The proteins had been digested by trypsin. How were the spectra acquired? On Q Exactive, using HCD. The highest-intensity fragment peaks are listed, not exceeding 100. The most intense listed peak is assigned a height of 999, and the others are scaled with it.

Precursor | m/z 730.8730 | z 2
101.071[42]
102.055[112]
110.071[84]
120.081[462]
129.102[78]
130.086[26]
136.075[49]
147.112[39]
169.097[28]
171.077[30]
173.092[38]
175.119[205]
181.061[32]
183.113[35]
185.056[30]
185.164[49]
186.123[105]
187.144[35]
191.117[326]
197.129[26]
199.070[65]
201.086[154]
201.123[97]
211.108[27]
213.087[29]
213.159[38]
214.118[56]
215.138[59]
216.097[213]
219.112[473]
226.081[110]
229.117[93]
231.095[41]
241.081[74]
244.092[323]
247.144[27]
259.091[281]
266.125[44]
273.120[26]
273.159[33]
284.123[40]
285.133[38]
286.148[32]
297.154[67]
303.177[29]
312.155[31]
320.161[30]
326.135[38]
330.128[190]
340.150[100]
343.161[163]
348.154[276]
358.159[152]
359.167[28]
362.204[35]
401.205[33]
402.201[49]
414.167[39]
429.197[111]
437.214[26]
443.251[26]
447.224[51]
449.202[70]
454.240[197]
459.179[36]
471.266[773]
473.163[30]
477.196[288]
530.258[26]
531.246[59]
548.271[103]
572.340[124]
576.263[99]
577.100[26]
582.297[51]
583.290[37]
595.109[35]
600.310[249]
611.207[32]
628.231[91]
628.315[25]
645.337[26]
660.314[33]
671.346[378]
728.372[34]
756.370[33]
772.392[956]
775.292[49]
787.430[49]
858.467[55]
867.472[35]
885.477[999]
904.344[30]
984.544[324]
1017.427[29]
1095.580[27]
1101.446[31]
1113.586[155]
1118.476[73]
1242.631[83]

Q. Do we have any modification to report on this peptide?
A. No, there is none to report.

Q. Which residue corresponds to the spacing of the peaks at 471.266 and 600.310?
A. Measured gap 129.044 versus residue mass 129.043: a match to glutamate (E).

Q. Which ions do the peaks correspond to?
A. y1 (175.119) | y2 (303.177) | y4 (471.266) | y5 (600.310) | y6 (671.346) | y7 (772.392) | y8 (885.477) | y9 (984.544) | y10 (1113.586) | y11 (1242.631) | b2 (219.112) | b3 (348.154) | b4 (477.196) | b5 (576.263) | y2-17 (286.148) | y4-17 (454.240) | y5-18 (582.297) | y8-18 (867.472) | y10-18 (1095.580) | a2 (191.117) | a3 (320.161) | a4 (449.202) | a5 (548.271) | internal PA (169.097) | internal TA (173.092) | internal VI-28 (185.164) | internal IT-28 (187.144) | internal IT-18 (197.129) | internal AE (201.086) | internal EV-28 (201.123) | internal EV-18 (211.108) | internal VI (213.159) | internal IT (215.138) | internal EV (229.117) | internal EE-28 (231.095) | internal EE-18 (241.081) | internal EE (259.091) | internal PAQ (297.154) | internal AEE (330.128) | internal EEV-18 (340.150) | internal EEV (358.159) | internal AEEV (429.197) | internal EVIT (443.251) | immonium Q (101.071) | immonium E (102.055) | immonium F (120.081)

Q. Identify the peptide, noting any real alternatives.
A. FAEEVITAEPAQR 0.99

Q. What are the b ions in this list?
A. b2, b3, b4 and b5.

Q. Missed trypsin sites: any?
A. No, none.

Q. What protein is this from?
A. Fatty acid synthase (FASN1, B7Z001), residues 107 to 119 (shared; other genes: 1).